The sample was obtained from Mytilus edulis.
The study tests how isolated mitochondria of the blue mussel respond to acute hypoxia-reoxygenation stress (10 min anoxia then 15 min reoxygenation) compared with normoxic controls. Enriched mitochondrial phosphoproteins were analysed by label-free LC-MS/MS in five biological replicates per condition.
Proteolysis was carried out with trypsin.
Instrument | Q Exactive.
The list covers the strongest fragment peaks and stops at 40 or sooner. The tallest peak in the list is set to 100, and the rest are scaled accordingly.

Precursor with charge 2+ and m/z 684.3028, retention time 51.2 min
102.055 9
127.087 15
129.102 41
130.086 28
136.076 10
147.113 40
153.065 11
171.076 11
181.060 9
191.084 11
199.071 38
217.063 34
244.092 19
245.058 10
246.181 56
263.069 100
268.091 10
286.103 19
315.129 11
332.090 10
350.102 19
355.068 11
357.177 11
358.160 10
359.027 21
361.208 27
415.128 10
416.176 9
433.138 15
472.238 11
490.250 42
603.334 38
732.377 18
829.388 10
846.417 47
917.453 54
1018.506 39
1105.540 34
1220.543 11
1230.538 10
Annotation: [(102.055, "imm E"), (129.102, "y1-H2O"), (130.086, "y1-NH3"), (147.113, "y1"), (199.071, "b2-CH4SO"), (244.092, "internal-NE"), (245.058, "b2-H2O"), (246.181, "y2"), (263.069, "b2"), (286.103, "b3-CH4SO"), (315.129, "internal-ANE"), (332.090, "b3-H2O"), (350.102, "b3"), (357.177, "internal-NEI"), (358.160, "internal-IED"), (361.208, "y3"), (416.176, "internal-TANE"), (433.138, "b4-H2O"), (472.238, "y4-H2O"), (490.250, "y4"), (603.334, "y5"), (732.377, "y6"), (829.388, "y7-NH3"), (846.417, "y7"), (917.453, "y8"), (1018.506, "y9"), (1105.540, "y10")]
Putative IDs:
1. M[+15.9949]DSTANEIEDVK (confidence 0.99)
Mods: oxidation on M1; Formula: C54H90N14O25S; Calculated mass: 1366.5922 Da; Mass error: -0.9 ppm; Explained intensity: 82%; Backbone bonds with an ion: 10 of 11; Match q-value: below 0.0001; From protein: Protein disulfide-isomerase (MEDL_49254, A0A8S3TYR7); Location: 421-432; Neutral mass: 1366.591 Da; Residues whose order the peaks leave open: M1-D2